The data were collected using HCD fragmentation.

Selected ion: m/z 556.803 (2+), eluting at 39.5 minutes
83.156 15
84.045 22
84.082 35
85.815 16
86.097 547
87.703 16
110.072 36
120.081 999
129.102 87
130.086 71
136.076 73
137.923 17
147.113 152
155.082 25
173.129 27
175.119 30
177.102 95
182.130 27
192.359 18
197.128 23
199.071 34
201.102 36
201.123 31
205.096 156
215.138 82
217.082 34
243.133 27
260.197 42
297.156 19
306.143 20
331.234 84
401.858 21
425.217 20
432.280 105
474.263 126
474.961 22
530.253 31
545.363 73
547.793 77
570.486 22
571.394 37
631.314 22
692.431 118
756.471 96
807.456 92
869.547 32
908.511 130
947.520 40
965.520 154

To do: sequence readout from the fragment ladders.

Precursor at m/z 556.803 and 2+, hence neutral mass 1111.591 Da.

With water plus a proton (19.018) as the starting point, the y ladder from the C-terminus reads:
y1 147.113: +128.095 = K
y2 260.197: +113.084 = L/I
y3 331.234: +71.037 = A
y4 432.280: +101.046 = T
y5 545.363: +113.083 = L/I
y6 692.431: +147.068 = F
y7 807.456: +115.025 = D
y8 908.511: +101.055 = T
y9 965.520: +57.009 = G
Last y ion to MH+: 147.08 = F

b series, reading in from the N-terminus, initial value a proton (1.007):
b2 205.096: +204.089 = a gap that fits F + G (order open)
b3 306.143: +101.047 = T

Peptide: FGTDFLTAIK | calculated mass: 1111.591 Da. Caveat: nothing in these steps tells L from I.

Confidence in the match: 99%
Fragment annotation: {"immonium K-17": 84.08, "immonium L/I": 86.10, "immonium F": 120.08, "y1-18": 129.10, "y1-17": 130.09, "y1": 147.11, "a2": 177.10, "int. LT-18": 197.13, "int. TD-18": 199.07, "b2": 205.10, "int. LT": 215.14, "int. TD": 217.08, "y2": 260.20, "b3": 306.14, "y3": 331.23, "y4": 432.28, "y9-18^2": 474.26, "y5": 545.36, "prec-18^2": 547.79, "y6": 692.43, "y7": 807.46, "y8": 908.51, "y9-18": 947.52, "y9": 965.52}